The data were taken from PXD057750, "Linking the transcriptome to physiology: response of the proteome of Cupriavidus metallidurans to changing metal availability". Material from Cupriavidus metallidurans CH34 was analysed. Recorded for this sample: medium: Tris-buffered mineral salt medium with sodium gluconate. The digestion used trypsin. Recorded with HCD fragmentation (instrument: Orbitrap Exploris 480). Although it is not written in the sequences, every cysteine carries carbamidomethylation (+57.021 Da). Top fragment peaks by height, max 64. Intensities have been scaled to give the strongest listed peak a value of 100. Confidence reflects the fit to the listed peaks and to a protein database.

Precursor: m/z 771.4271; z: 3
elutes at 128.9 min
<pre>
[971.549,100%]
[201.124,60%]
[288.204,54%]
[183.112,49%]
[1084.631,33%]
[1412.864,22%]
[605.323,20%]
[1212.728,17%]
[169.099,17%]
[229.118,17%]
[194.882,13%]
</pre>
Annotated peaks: 288.204 [y2 +LR], 605.323 [y5 +TTD], 971.549 [y9], 1084.631 [y10 +L], 1212.728 [y11 +K], 229.118 [b2 +EV], 201.124 [a2]
Possible peptides:
  EVDGGLETVSIKLPAVVTTDLR | 90%
Modified residues: none; Formula: C101H174N26O35; Monoisotopic mass: 2311.2635 Da; Precursor mass error: -1.7 ppm; Bonds covered: 6 of 21; Protein's organism: Cupriavidus metallidurans